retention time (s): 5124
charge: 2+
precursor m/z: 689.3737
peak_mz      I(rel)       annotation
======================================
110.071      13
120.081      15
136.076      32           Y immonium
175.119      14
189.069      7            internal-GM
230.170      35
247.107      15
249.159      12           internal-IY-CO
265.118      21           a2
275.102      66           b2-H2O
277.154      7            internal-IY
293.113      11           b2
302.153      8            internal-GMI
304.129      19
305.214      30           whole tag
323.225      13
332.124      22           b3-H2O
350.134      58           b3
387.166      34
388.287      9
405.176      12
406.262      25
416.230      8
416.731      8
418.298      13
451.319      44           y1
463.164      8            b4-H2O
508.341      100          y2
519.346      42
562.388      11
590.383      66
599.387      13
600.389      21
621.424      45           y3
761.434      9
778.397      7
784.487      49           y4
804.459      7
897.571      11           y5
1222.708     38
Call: EYGMIYLGK[TMTpro]
P(correct): 99%
Close rivals: none close
Mods: a TMTpro tag on K9; Theoretical neutral mass: 1376.7335 Da; Error: -0.4 ppm; Matched intensity: 54%; Bonds covered: 7 of 8; Species: Mus musculus; Order taken from the database: E1-Y2

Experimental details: Sample from Mus musculus. Recorded for this sample: material: chondrocytes; extract: total protein (unenriched); fraction: 04. The proteins had been digested by trypsin. Spectrometer: Orbitrap Fusion Lumos.